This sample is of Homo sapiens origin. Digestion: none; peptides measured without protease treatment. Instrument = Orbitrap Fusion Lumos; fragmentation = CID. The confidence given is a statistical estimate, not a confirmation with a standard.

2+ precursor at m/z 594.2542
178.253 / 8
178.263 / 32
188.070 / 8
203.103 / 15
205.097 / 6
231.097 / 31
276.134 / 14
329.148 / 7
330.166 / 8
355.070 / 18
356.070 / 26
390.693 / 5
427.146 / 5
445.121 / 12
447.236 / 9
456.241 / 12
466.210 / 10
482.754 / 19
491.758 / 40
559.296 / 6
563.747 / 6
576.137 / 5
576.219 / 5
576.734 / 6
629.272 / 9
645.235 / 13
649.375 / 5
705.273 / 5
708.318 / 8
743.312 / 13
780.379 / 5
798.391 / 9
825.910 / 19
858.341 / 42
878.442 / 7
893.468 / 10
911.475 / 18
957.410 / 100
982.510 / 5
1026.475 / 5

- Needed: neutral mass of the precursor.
  1186.494 Da, where the mass equals 2 times (m/z − 1.00728).

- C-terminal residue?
  Tyrosine, written Y.

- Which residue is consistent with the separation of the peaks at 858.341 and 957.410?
  Gap: 99.069 | Match: valine (V) | Residue mass: 99.068

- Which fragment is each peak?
  203.103 (a(2)), 231.097 (b(2)), 329.148 (y(2)), 330.166 (b(3)), 466.210 (y(3)), 629.272 (y(4)), 705.273 (b(6)-NH3), 743.312 (y(5)), 858.341 (y(6)), 957.410 (y(7))

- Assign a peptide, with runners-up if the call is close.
  TEVDNYHFY (prob. 99%)

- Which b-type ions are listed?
  b2 and b3.

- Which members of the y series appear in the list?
  y2, y3, y4, y5, y6 and y7.

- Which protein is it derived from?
  Nuclear factor erythroid 2-related factor 2 (NFE2L2, Q16236), residues 221 to 229.

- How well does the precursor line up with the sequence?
  Theoretical m/z = 594.2538, thus error = +0.6 ppm.